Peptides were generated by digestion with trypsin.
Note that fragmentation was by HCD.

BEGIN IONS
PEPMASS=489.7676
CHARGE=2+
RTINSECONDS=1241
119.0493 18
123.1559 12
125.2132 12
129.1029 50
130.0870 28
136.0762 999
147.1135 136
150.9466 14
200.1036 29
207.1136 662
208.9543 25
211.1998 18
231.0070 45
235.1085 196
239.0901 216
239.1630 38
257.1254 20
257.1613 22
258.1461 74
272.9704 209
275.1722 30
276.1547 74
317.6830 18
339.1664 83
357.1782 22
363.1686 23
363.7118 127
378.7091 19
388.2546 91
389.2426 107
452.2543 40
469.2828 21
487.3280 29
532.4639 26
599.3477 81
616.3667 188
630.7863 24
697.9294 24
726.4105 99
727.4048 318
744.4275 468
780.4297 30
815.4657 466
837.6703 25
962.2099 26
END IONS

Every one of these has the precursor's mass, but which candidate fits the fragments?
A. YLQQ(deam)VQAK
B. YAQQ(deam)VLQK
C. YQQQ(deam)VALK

Choose B, YAQQ(deam)VLQK.

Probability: 95%
Lower-ranked matches: YAQQVLQ(deam)K 5%
Matched peaks (best match): 147.1135 is y1; 275.1722 is y2; 388.2546 is y3; 487.3280 is y4; 616.3667 is y5; 744.4275 is y6; 815.4657 is y7; 235.1085 is b2; 363.1686 is b3; 129.1029 is y1-H2O; 130.0870 is y1-NH3; 257.1613 is y2-H2O; 258.1461 is y2-NH3; 599.3477 is y5-NH3; 727.4048 is y6-NH3; 207.1136 is a2; 200.1036 is internal-AQ; 357.1782 is internal-QQ(deam)V; 136.0762 is imm. Y